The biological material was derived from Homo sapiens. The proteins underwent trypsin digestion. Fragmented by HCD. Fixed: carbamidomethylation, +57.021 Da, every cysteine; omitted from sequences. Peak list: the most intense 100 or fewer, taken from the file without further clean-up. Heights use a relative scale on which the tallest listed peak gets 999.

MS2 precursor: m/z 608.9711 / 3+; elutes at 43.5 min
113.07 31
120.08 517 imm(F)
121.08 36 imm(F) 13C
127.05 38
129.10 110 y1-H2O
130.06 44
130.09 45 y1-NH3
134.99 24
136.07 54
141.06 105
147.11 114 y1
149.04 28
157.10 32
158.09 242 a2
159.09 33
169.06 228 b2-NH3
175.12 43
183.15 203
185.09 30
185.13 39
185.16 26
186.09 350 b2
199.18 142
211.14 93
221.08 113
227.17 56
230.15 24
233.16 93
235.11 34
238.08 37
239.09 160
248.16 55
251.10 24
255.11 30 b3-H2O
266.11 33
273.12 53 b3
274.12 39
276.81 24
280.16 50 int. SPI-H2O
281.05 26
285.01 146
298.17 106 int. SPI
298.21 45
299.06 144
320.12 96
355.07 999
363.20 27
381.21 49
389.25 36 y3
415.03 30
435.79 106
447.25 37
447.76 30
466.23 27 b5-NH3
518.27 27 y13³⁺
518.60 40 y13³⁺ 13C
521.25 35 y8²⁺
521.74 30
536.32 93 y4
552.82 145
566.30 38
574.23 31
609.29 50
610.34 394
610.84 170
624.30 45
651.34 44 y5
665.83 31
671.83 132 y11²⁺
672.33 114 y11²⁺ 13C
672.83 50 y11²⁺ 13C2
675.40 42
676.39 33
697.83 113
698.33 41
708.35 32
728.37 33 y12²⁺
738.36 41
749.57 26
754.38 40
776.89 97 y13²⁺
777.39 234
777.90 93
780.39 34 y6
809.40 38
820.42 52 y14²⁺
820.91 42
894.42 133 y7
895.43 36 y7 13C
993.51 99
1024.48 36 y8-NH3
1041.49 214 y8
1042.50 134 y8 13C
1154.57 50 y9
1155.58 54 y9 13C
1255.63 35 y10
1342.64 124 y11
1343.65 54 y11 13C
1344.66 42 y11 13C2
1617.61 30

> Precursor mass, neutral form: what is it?
1823.891 Da, i.e. (m/z − 1.00728) × 3.

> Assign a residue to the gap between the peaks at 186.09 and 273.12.
Gap of 87.03 observed, consistent with residue mass 87.03 for serine (S).

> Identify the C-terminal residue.
Lysine, i.e. K.

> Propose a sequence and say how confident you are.
NASPISTLFNEDFNKK 99%